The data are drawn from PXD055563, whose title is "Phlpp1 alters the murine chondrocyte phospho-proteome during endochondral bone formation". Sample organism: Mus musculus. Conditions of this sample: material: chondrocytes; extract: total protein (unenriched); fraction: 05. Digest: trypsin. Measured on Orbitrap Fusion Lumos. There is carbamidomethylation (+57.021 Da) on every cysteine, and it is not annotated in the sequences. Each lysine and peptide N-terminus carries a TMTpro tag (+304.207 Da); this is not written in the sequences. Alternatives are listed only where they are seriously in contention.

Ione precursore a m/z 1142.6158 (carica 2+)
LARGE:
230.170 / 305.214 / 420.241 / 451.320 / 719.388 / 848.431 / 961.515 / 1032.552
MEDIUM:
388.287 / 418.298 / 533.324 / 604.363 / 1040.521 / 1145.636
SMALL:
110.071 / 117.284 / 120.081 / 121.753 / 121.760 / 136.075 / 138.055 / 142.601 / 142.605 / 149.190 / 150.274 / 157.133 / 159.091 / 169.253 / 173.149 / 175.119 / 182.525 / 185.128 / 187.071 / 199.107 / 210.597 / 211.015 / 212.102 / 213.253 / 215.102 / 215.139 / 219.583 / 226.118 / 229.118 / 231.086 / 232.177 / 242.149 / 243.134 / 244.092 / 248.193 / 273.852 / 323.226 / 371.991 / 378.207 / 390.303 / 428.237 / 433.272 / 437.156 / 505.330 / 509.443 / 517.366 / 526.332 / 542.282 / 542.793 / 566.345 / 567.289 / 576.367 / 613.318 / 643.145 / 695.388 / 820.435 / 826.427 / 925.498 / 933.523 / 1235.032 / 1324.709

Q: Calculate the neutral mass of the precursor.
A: 2283.217 Da, calculated as (m/z − 1.00728) × 2.

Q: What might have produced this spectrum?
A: DLADELALVDVMEDK
Confidence: firm
Not ruled out: none

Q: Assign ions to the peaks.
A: 451.320 (y1); 566.345 (y2); 695.388 (y3); 826.427 (y4); 925.498 (y5); 1040.521 (y6); 420.241 (b1); 533.324 (b2); 604.363 (b3); 719.388 (b4); 848.431 (b5); 961.515 (b6); 1032.552 (b7); 1145.636 (b8); 505.330 (a2); 576.367 (a3); 820.435 (a5); 933.523 (a6); 157.133 (internal LA-CO); 185.128 (internal LA); 187.071 (internal AD); 215.102 (internal VD); 215.139 (internal EL-CO); 243.134 (internal EL); 305.214 (whole tag)

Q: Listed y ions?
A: y1, y2, y3, y4, y5 and y6.

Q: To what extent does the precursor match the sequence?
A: The computed m/z is 1142.6155; the error is therefore +0.2 ppm.

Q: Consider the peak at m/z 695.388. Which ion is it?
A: That's y3 at m/z 695.388, in other words the last 3 residues (EDK), charge 1+.